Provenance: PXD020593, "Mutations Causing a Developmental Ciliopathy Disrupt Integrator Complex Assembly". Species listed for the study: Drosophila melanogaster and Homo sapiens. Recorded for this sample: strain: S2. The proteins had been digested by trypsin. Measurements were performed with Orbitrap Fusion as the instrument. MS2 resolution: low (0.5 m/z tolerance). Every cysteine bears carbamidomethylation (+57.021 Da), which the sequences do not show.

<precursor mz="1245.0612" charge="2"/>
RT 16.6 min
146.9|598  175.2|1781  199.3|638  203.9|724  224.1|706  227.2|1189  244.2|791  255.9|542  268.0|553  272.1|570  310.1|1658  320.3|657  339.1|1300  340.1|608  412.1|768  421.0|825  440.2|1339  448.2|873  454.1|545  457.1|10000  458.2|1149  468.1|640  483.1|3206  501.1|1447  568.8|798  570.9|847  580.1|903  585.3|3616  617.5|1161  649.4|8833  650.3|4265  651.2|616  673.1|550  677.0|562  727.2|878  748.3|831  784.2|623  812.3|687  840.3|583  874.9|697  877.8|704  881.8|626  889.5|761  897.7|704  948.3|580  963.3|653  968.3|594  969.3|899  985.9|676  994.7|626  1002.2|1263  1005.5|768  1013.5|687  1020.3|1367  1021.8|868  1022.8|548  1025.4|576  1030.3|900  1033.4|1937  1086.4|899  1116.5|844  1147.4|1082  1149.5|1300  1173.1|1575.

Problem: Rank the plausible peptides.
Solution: GSPTSAPIQEENEEGSQYQPGQR
Estimated confidence: 0.99
Not ruled out: none close

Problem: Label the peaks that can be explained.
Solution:
175.2 y(1)+
224.1 b(3)-H2O+
412.1 b(5)-H2O+
440.2 y(4)-NH3+
457.1 y(4)+
458.2 y(4)+ iso1
483.1 b(6)-H2O+
501.1 b(6)+
580.1 b(7)-H2O+
585.3 y(5)+
748.3 y(6)+
963.3 y(8)+
968.3 b(10)+
1020.3 y(9)+
1030.3 y(18)++
1149.5 y(10)+
1173.1 y(21)++

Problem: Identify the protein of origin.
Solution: histone deacetylase (HDAC4, M9PHQ2, Drosophila melanogaster), residues 331 to 353; the same sequence is also encoded elsewhere (other genes: 1).

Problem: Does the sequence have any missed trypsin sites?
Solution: No, none.

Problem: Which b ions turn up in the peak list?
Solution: b6 and b10.